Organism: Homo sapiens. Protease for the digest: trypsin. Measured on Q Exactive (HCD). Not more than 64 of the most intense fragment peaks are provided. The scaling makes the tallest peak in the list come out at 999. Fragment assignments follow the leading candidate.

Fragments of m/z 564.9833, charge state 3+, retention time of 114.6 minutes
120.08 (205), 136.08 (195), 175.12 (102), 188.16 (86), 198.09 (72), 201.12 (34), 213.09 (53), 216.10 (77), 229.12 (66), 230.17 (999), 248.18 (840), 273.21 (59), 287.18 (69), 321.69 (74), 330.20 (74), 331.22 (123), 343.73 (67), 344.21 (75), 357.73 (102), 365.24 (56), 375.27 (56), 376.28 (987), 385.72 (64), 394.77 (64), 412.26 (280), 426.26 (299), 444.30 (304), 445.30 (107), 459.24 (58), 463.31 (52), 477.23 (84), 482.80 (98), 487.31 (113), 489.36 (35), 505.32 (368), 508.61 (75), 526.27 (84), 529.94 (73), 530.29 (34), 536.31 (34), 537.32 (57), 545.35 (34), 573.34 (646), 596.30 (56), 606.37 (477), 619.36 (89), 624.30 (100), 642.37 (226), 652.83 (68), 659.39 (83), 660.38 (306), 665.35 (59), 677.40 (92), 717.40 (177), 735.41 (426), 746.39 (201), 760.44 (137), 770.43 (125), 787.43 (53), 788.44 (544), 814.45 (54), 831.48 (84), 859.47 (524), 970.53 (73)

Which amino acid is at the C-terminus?
K = lysine.

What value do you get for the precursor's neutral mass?
By the relation M = (m/z − 1.00728) × 3, M is 1691.928 Da.

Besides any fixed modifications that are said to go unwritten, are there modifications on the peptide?
Yes, modified as follows: a TMT 6/10/11-plex tag on the N-terminus and a TMT 6/10/11-plex tag on K11.

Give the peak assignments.
230.17 -> intact tag | 376.28 -> y1 | 573.34 -> b3 | 788.44 -> b5 | 859.47 -> b6 | 606.37 -> y3 | 735.41 -> y4 | 505.32 -> y2 | 660.38 -> b4 | 444.30 -> b2 | 642.37 -> b4-H2O | 717.40 -> y4-H2O | 760.44 -> a5 | 770.43 -> b5-H2O | 331.22 -> b1 | 487.31 -> y2-H2O | 831.48 -> a6 | 216.10 -> internal SQ | 198.09 -> internal SQ-H2O | 229.12 -> internal VE | 545.35 -> a3 | 201.12 -> internal VE-CO

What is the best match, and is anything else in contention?
(tmt)-TLESQAVETEK(tmt)
Probability: 99%

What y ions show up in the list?
y1, y2, y3 and y4.

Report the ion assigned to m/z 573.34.
The ion b3 gives the peak at m/z 573.34; it corresponds to the first 3 residues (TLE), charge 1+.

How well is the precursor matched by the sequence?
The m/z calculates to 564.9855, so the error is -3.9 ppm.

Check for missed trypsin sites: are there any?
There are none.